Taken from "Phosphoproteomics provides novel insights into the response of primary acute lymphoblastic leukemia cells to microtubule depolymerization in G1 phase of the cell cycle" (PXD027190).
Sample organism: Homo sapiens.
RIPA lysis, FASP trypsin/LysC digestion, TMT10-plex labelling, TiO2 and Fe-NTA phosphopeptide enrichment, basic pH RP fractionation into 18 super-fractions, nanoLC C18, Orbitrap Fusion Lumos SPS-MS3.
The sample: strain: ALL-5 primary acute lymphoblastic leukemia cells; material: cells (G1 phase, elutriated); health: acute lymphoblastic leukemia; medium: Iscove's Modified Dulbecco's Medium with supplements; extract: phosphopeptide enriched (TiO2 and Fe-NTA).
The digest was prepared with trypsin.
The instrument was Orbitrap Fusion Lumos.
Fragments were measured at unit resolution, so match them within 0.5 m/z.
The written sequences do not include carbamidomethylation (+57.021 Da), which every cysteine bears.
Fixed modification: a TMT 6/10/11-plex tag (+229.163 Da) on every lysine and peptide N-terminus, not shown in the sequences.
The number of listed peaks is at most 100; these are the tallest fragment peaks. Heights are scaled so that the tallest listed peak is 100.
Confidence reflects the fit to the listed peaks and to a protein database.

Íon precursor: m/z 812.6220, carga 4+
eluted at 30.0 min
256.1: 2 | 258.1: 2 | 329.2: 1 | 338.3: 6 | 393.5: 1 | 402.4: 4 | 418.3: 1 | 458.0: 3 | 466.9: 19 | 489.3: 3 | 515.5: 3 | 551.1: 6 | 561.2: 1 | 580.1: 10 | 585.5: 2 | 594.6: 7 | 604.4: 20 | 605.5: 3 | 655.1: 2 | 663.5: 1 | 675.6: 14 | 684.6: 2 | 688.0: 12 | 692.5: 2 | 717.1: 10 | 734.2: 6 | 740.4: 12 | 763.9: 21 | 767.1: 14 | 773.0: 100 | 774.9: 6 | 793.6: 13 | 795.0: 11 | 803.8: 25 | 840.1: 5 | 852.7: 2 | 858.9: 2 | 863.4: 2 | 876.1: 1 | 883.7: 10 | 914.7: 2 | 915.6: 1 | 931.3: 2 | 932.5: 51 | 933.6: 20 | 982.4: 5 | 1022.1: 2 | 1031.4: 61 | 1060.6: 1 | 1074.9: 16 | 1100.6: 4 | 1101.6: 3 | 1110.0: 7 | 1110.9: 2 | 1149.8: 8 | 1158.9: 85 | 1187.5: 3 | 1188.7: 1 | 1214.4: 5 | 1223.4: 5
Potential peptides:
  TSADAQEPASPVVSPQQS(+79.97)PPTS(+79.97)PHTWR (0.65)
  TSADAQEPASPVVS(+79.97)PQQSPPTS(+79.97)PHTWR (0.20)
  TSADAQEPASPVVSPQQS(+79.97)PPTSPHT(+79.97)WR (0.05)
Source protein: RalBP1-associated Eps domain-containing protein 1 (REPS1, Q96D71)
Organism: Homo sapiens
Observed mass: 3246.459 Da
Fragment ions for the first candidate: {"466.9": "b7++", "580.1": "y9++", "604.4": "b4+", "605.5": "b4+ iso1", "675.6": "b5+", "688.0": "y17+++", "717.1": "y18+++", "767.1": "y20-H2O+++", "773.0": "y20+++", "803.8": "b6+", "840.1": "y13++", "883.7": "y14++", "932.5": "b7+", "933.6": "b7+ iso1", "1022.1": "y17-H2O++", "1031.4": "y17++", "1074.9": "y18++", "1100.6": "b9+", "1101.6": "b9+ iso1", "1149.8": "y20-H2O++", "1158.9": "y20++ or y9+", "1214.4": "y21-H2O++", "1223.4": "y21++"}